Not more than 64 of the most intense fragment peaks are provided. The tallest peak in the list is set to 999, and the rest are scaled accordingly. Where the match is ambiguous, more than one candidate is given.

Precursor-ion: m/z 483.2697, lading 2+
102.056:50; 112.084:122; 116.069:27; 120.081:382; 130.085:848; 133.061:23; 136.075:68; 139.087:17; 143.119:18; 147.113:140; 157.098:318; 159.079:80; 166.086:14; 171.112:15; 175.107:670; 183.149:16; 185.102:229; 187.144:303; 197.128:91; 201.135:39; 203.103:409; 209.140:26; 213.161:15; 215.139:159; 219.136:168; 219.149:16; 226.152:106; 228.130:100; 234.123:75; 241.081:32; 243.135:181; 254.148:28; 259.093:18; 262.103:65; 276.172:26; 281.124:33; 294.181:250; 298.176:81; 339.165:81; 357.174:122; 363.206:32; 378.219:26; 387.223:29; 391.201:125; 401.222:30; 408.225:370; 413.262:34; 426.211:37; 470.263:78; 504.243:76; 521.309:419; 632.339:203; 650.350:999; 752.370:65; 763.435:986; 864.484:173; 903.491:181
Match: TTIEINFK
Match probability: 0.99
Modifications: none; Calculated mass: 964.5229 Da; Mass error: +2.0 ppm; Cleavages seen: 7 of 7; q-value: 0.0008; Neutral mass: 964.525 Da; Residues whose order the peaks leave open: none
Peaks accounted for: 147.113 -> y1 | 294.181 -> y2 | 408.225 -> y3 | 521.309 -> y4 | 650.350 -> y5 | 763.435 -> y6 | 864.484 -> y7 | 203.103 -> b2 | 130.085 -> y1-NH3 | 276.172 -> y2-H2O | 391.201 -> y3-NH3 | 632.339 -> y5-H2O | 298.176 -> b3-H2O | 175.107 -> a2 | 187.144 -> internal TI-CO | 197.128 -> internal TI-H2O | 215.139 -> internal TI | 243.135 -> internal IE | 339.165 -> internal EIN-H2O | 357.174 -> internal EIN | 470.263 -> internal IEIN | 504.243 -> internal EINF | 102.056 -> immonium E | 120.081 -> immonium F

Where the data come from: The peptides result from digestion with trypsin.